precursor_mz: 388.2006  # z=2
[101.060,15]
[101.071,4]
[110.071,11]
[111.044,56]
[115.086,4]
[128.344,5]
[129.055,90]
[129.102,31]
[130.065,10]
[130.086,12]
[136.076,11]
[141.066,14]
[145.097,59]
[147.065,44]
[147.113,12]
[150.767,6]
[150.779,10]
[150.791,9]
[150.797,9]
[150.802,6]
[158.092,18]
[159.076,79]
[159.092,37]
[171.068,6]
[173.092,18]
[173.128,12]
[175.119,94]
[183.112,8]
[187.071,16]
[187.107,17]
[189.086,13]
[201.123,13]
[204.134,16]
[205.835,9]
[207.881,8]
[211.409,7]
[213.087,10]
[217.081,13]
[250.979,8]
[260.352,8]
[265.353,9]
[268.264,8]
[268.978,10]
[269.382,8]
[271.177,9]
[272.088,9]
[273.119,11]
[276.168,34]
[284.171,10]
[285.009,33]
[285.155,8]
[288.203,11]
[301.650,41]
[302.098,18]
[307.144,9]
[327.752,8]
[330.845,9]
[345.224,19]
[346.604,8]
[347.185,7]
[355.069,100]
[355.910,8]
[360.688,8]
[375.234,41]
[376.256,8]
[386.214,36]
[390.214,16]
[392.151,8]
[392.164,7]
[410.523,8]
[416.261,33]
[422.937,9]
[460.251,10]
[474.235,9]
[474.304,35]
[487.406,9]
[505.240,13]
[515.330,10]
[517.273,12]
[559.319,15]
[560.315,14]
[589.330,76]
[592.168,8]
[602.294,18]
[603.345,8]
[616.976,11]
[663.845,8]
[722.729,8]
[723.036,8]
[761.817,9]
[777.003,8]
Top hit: DADVSIR
ID confidence: high, 98%
Molecular formula: C31H54N10O13 | Precursor mass error: -0.7 ppm | Matched intensity: 24% | Cleavages seen: 5 of 6 | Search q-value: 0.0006
Assignments: 175.12 = y1; 288.20 = y2; 375.23 = y3; 474.30 = y4; 589.33 = y5; 187.07 = b2; 302.10 = b3; 158.09 = y1-NH3; 271.18 = y2-NH3; 159.08 = a2

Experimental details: Species: Chlamydomonas reinhardtii. Sample conditions: material: soluble secretome of mating gametes; extract: SDS-PAGE gel slice, tryptic digest. The protease used was trypsin. Instrument for these spectra: Orbitrap Fusion.